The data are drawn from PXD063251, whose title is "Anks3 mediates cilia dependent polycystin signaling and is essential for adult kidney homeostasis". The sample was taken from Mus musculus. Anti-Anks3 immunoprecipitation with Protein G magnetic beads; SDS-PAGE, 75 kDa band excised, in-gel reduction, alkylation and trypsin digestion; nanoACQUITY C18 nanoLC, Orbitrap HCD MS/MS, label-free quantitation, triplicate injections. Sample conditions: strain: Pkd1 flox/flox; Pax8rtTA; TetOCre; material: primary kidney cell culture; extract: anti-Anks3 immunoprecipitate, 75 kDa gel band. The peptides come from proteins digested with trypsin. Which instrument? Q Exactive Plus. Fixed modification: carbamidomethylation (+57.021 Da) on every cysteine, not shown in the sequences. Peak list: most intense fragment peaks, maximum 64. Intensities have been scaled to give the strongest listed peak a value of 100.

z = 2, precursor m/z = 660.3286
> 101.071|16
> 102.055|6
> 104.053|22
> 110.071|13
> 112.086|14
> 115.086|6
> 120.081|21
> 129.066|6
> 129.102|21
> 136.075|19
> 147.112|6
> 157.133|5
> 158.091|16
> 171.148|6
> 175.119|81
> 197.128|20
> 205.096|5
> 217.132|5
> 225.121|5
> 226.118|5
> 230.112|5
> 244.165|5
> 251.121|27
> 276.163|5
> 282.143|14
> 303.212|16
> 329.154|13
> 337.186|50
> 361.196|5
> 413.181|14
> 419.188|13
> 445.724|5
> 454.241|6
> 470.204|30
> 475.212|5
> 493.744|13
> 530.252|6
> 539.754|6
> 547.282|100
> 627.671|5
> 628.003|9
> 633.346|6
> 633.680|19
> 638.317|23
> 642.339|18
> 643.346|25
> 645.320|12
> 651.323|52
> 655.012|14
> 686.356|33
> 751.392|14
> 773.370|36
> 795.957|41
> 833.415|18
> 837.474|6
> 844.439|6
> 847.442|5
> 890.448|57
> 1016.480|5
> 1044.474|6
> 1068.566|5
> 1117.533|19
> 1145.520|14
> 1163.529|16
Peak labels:
ion	m/z
imm(Q)	101.07
imm(M)	104.05
imm(R-NH3)	112.09
imm(F)	120.08
y1-NH3	158.09
y1	175.12
a2	197.13
GF internal	205.10
b2	225.12
y2	276.16
b3	282.14
GFR internal	361.20
b4	413.18
y8-NH3 2+	445.72
y8 2+	454.24
b5	470.20
y5-NH3	530.25
y10-NH3 2+	539.75
y5	547.28
precursor-H2O 2+	651.32
y6-NH3	686.36
b7	773.37
y7-NH3	833.42
y8-NH3	890.45
b10	1044.47
a11	1117.53
b11	1145.52
Best hit: (-17.03)-QIGMGFRPSSTR
Est. probability: 0.99
PTMs: cyclisation to pyroglutamate on the N-terminus | Molecular formula: C56H90N18O17S | Error: -1.9 ppm | From protein: RNA-binding protein FXR1 (Fxr1, Q61584) | Position in protein: 377-388 | Observed mass: 1318.643 Da